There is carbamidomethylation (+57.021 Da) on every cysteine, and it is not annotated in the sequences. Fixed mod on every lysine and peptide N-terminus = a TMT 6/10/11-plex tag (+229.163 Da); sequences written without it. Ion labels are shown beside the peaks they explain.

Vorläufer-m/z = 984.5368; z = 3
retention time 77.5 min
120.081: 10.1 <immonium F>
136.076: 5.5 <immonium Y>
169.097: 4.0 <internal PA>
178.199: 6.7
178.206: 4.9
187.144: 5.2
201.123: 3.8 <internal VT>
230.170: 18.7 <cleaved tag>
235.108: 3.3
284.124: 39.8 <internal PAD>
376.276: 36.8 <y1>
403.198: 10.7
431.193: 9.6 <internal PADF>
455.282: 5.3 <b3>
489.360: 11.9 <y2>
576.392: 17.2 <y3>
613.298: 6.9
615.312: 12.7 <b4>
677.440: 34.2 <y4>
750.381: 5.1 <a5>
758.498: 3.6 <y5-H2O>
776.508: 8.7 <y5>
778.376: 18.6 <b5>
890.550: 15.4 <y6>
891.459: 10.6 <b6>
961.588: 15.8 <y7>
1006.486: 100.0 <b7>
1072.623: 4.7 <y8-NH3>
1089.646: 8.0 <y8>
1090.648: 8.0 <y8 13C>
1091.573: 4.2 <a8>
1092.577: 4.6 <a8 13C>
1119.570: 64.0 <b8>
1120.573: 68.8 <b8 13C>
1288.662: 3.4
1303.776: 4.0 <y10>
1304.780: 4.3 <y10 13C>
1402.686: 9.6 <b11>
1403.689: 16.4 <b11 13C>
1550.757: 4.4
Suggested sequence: PGACYIDIPADFVTLQANVTSIK (prob. 0.99)
Molecular formula: C128[13C]8H217N29[15N]2O39S | Matched intensity: 93% | Cleavages seen: 16 of 22 | From protein: 2-hydroxyacyl-CoA lyase 1 (Hacl1, Q9QXE0) | Location: 166-188 | Observed mass: 2950.589 Da | Residues the ladder does not order: P1-A3, P9-D11, F12-V13, T14-L15

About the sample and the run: Organism of origin: Mus musculus. The sample: run type: fraction series; material: liver; genotype: Hlcs floxed; time: 24 h fasted; tmt mix: eGFP-injected control and iCre-injected Hlcs liver knockout; fraction: 11. Peptides were generated by digestion with trypsin. Instrument: Orbitrap Fusion Lumos (fragmentation by HCD).